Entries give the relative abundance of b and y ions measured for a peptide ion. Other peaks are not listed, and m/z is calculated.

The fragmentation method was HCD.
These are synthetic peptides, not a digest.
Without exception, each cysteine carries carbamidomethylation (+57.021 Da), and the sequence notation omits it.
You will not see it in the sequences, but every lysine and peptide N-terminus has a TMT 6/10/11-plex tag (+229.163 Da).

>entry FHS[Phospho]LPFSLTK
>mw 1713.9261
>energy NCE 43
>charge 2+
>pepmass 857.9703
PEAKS
mz: 376.276, int: 849 (y1); mz: 377.239, int: 989 (b1); mz: 477.323, int: 529 (y2); mz: 514.298, int: 330 (b2); mz: 590.407, int: 220 (y3);
mz: 601.325, int: 240 (y8++); mz: 677.440, int: 360 (y4); mz: 824.508, int: 130 (y5); mz: 921.561, int: 999 (y6); mz: 1034.645, int: 140 (y7)

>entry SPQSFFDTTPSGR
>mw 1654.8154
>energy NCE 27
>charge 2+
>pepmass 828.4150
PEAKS
mz: 175.119, int: 80 (y1); mz: 232.140, int: 20 (y2); mz: 317.202, int: 809 (b1); mz: 319.172, int: 10 (y3); mz: 416.225, int: 180 (y4);
mz: 517.273, int: 60 (y5); mz: 542.314, int: 110 (b3); mz: 618.321, int: 999 (y6); mz: 629.346, int: 80 (b4); mz: 670.318, int: 180 (y12++);
mz: 733.348, int: 70 (y7); mz: 776.414, int: 110 (b5); mz: 880.416, int: 90 (y8); mz: 923.482, int: 70 (b6); mz: 1027.484, int: 60 (y9);
mz: 1038.509, int: 709 (b7); mz: 1114.516, int: 120 (y10); mz: 1139.557, int: 60 (b8); mz: 1240.605, int: 180 (b9); mz: 1242.575, int: 30 (y11);
mz: 1339.628, int: 609 (y12); mz: 1481.711, int: 30 (b12)